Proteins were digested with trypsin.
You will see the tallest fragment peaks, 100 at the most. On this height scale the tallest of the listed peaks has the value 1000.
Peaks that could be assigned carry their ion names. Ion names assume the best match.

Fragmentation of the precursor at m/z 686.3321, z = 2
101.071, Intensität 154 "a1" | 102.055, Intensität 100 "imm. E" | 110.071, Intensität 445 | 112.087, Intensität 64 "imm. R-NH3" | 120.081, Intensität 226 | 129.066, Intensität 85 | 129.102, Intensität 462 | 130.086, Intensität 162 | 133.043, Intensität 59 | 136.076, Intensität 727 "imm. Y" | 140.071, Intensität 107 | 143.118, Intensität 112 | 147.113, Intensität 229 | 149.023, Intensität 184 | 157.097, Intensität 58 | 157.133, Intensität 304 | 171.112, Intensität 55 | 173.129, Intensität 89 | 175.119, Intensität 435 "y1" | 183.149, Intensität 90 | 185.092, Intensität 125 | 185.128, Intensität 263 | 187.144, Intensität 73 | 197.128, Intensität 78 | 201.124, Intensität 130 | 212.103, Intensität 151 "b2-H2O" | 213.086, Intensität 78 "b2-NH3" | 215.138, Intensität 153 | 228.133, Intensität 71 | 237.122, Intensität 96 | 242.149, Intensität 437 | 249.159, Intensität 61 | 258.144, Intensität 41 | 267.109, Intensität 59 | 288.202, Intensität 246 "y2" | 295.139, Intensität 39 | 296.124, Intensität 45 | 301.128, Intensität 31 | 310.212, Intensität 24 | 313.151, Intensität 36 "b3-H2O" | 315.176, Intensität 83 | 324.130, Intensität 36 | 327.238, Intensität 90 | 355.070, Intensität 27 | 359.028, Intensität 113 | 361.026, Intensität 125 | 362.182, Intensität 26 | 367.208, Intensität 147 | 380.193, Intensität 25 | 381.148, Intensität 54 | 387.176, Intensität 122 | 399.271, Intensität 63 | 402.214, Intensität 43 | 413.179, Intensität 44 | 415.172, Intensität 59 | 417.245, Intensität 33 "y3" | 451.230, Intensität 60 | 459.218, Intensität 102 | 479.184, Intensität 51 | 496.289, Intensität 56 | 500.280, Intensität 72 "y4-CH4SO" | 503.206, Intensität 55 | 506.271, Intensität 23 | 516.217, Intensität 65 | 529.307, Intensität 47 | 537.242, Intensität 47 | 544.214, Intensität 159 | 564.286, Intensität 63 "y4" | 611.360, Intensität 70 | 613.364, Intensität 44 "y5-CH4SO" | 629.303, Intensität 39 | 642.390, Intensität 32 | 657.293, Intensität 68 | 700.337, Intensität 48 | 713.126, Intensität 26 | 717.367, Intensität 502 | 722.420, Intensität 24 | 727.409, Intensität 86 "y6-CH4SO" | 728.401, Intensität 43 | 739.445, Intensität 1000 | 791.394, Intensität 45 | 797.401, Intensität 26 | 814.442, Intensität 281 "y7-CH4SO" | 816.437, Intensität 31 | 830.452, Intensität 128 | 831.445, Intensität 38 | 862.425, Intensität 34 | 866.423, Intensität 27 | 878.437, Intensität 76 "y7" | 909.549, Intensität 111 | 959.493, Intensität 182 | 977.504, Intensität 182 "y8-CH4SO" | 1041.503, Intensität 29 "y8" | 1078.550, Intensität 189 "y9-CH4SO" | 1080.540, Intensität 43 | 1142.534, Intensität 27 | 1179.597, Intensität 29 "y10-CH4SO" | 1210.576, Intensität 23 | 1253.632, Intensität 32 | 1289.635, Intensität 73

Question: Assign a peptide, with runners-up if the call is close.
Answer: QTTYSNIM(+15.99)ELR
Probability: 0.99
Runners-up: none found

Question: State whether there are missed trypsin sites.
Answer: Zero.